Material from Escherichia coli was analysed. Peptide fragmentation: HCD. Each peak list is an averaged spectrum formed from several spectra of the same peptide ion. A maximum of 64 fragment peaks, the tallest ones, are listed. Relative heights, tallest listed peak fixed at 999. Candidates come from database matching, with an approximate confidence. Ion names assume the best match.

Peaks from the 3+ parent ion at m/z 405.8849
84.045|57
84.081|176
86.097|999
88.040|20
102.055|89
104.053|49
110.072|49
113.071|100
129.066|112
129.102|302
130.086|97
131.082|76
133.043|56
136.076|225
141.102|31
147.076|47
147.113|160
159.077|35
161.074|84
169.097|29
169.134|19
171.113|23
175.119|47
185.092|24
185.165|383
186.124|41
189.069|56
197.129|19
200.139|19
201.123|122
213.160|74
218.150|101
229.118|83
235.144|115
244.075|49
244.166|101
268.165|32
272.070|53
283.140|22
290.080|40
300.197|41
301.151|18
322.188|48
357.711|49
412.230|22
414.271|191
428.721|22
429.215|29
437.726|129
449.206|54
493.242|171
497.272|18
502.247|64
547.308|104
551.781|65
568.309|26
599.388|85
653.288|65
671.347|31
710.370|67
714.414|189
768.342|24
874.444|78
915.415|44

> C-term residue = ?
It is lysine (K).

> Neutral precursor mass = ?
The value is 1214.633 Da, the product of (m/z − 1.00728) and 3.

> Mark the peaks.
immonium E-H2O = 84.045; immonium K-NH3 = 84.081; immonium L/I = 86.097; immonium E = 102.055; y1-H2O = 129.102; y1-NH3 = 130.086; immonium C(cam) = 133.043; y1 = 147.113; internal-PV-CO = 169.134; internal-VA = 171.113; a2 = 185.165; internal-GK = 186.124; internal-PV = 197.129; y2-H2O = 200.139; y2-NH3 = 201.123; b2 = 213.160; y2 = 218.150; internal-VE = 229.118; internal-PVA = 268.165; internal-EC[Carbamidomethyl]-H2O = 272.070; internal-EC[Carbamidomethyl] = 290.080; y6^2 = 300.197; internal-N[Deamidated]GK = 301.151; y7^2 = 357.711; y4 = 414.271; y8-NH3^2 = 429.215; y8^2 = 437.726; y9-H2O^2 = 493.242; y10^2 = 551.781; y6 = 599.388; y7 = 714.414; y8 = 874.444

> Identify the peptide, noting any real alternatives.
LVEC[Carbamidomethyl]N[Deamidated]GKPVAK
How sure: very strong, 99%
Other possibilities: none close

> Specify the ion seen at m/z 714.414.
What appears at m/z 714.414 is y7, namely the last 7 residues (NGKPVAK), charge 1+.

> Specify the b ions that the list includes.
b2.